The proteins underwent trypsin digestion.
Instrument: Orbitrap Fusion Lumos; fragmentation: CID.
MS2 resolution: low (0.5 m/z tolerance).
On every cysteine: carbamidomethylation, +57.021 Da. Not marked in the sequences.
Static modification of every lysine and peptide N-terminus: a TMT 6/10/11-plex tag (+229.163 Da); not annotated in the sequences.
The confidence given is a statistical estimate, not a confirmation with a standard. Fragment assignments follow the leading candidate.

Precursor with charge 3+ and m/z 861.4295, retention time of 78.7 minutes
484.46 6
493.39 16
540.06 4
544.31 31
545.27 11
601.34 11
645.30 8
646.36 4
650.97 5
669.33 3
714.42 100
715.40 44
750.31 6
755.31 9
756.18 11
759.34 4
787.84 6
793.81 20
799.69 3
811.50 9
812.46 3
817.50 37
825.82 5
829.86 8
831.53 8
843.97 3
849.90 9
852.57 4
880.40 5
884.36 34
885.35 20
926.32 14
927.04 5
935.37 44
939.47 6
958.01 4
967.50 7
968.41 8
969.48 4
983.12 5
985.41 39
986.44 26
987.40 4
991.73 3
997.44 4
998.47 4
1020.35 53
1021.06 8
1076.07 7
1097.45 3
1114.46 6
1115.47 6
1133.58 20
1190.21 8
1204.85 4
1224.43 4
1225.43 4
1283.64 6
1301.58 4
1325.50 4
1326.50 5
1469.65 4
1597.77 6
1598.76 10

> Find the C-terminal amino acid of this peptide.
Arginine (R)

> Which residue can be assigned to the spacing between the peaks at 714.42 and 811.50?
Delta = 97.08; match: proline (P) (residue mass 97.05).

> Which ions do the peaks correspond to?
* 544.31 = y5
* 645.30 = y6 +T
* 759.34 = y7 +N
* 985.41 = y9 +PE
* 493.39 = y9++
* 1114.46 = y10 +E
* 650.97 = y12++ +GE
* 935.37 = y17++
* 601.34 = b4
* 714.42 = b5 +L
* 811.50 = b6 +P
* 1597.77 = b13
* 1020.35 = b17++
* 967.50 = y9-H2O
* 968.41 = y9-NH3
* 1097.45 = y10-NH3
* 926.32 = y17-NH3++ or y17-H2O++
* 545.27 = y5 M+1
* 646.36 = y6 M+1
* 715.40 = b5 M+1
* 812.46 = b6 M+1
* 986.44 = y9 M+1

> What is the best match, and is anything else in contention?
- NSAVLPPTCLGEEPENTPANSR - 0.99

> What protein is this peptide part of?
Protein phosphatase 1H (PPM1H, Q9ULR3), residues 183 to 204.

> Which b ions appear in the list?
b4, b5, b6, b13 and b17.

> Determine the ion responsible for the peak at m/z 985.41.
The ion at m/z 985.41 is y9, corresponding to the last 9 residues (PENTPANSR), charge 1+.

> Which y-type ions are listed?
y5, y6, y7, y9, y10, y12 and y17.